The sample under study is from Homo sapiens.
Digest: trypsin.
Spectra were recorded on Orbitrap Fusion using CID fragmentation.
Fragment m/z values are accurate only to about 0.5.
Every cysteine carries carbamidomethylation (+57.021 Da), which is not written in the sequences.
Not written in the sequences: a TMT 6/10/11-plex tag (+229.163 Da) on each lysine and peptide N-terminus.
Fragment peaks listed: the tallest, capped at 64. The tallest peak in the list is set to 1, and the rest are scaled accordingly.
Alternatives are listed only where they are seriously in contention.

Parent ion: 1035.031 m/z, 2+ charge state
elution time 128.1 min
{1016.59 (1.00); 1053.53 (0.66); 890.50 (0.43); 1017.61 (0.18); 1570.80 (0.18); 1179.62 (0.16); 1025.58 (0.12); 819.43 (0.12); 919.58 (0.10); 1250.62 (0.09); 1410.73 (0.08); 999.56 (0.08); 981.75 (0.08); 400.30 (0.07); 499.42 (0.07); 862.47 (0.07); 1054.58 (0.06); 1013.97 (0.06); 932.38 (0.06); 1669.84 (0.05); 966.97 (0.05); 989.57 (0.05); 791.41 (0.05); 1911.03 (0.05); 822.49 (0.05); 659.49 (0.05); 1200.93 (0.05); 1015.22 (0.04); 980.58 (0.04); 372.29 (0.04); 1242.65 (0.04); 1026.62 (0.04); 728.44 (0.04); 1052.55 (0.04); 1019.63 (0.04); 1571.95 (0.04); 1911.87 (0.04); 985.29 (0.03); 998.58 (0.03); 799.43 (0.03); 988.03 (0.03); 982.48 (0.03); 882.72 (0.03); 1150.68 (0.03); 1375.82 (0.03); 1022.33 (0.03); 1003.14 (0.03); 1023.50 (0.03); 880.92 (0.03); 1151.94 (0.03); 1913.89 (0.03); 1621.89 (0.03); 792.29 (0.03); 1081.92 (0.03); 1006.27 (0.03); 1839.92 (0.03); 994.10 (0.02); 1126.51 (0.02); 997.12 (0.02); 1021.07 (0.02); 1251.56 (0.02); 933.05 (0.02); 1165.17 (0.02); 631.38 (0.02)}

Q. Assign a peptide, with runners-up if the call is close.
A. GLVCCAYPPGAFVSVSR
P(correct): 0.99
Alternatives: -

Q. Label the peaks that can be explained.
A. y8 = 822.49; y9 +P = 919.58; y10 +P = 1016.59; y11 +Y = 1179.62; y12 +A = 1250.62; y13 +C = 1410.73; y14 +C = 1570.80; y15 +V = 1669.84; b2 +GL = 400.30; b3 +V = 499.42; b4 +C = 659.49; b5 +C = 819.43; b6 +A = 890.50; b7 +Y = 1053.53; b8 +P = 1150.68; b11 +PGA = 1375.82; b13 +FV = 1621.89; y10-H2O = 998.58; y10-NH3 = 999.56; a2 = 372.29; a4 = 631.38; a5 = 791.41; a6 = 862.47; a7 = 1025.58; y10 M+1 = 1017.61; b7 M+1 = 1054.58; y12 M+1 = 1251.56; y14 M+1 = 1571.95

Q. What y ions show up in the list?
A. y8, y9, y10, y11, y12, y13, y14 and y15.